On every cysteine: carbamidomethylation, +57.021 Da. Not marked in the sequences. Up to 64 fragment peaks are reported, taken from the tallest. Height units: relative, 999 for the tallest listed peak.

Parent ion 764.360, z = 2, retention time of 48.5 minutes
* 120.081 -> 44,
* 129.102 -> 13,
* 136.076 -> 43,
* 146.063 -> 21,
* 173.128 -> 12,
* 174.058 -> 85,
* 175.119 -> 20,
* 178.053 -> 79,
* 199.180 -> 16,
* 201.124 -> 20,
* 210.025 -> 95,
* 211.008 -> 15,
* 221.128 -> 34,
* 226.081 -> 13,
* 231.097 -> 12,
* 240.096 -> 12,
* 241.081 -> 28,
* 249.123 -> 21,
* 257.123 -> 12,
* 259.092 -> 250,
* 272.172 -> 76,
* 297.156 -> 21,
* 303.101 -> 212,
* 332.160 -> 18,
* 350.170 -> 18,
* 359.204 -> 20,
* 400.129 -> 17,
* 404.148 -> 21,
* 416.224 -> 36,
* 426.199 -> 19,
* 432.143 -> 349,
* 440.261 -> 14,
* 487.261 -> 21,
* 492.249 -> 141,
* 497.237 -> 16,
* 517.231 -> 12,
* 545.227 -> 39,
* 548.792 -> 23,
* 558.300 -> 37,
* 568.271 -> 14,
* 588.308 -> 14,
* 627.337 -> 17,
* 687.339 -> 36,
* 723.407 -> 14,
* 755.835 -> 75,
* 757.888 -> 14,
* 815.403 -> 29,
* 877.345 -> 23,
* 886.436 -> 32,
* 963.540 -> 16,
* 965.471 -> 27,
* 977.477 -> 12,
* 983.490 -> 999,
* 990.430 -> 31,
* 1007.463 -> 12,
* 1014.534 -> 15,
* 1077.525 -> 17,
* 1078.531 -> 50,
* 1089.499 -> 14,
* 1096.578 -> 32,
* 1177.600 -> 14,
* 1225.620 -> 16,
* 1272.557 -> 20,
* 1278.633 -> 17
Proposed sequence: (ac)-MEEIPAQEAAGSPR
How sure: 99%
Other possibilities: none
Mods: acetylation on the N-terminus; Molecular formula: C63H102N18O24S; Calculated monoisotopic mass: 1526.7035 Da; Matched intensity: 75%; From protein: Zinc finger protein 655 (ZNF655, Q8N720)
Ion assignments:
146.063	a1
174.058	b1
175.119	y1
231.097	internal-EE-CO
241.081	internal-EE-H2O
259.092	internal-EE
272.172	y2
297.156	internal-PAQ
303.101	b2
359.204	y3
404.148	a3
416.224	y4
426.199	internal-PAQE
432.143	b3
487.261	y5
492.249	y10 2+
497.237	internal-PAQEA
517.231	a4
545.227	b4
548.792	y11 2+
558.300	y6
568.271	internal-PAQEAA
687.339	y7
815.403	y8
886.436	y9
965.471	y10-H2O
983.490	y10
1096.578	y11
1225.620	y12

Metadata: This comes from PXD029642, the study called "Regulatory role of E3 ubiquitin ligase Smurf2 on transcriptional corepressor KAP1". Source organism: Homo sapiens. Protein digestion was performed with trypsin. Instrument used: Q Exactive. Fragmentation used: HCD.